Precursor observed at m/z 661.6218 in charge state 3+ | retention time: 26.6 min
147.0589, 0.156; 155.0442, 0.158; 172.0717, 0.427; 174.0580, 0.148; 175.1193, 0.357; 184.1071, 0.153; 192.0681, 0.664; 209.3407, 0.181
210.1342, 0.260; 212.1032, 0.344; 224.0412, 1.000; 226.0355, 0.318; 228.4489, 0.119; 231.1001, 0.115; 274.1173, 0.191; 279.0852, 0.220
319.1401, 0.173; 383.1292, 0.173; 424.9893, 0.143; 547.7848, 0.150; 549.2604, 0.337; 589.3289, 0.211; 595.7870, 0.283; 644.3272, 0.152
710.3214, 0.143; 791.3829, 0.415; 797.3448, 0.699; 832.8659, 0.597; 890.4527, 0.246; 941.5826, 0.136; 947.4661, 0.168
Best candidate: GNFAC(pam)NDQSENRWQSR, 90%
Modified residues: propionamide on C5 | Formula: C80H119N29O29S | Mass error: -0.7 ppm | Organism: Mus musculus | Order not shown by the fragments: G1-N2, N6-D7, Q8-S15
Ion assignments:
y12++ 797.3448
y13++ 832.8659
b2+ 172.0717
y1+ 175.1193
y9++ 595.7870
b3+ 319.1401
b2-NH3+ 155.0442
y11++ 710.3214

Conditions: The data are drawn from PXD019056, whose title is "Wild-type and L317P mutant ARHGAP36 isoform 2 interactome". Sample from Mus musculus. Recorded for this sample: strain: NIH-3T3; material: fibroblast cells; treatment: retroviral transduction of ARHGAP36-LAP; time: 24 hours after transduction; medium: DMEM with 10% calf serum; extract: LAP tandem affinity purification (anti-GFP and S-protein beads), on-bead digest. The peptides come from proteins digested with trypsin.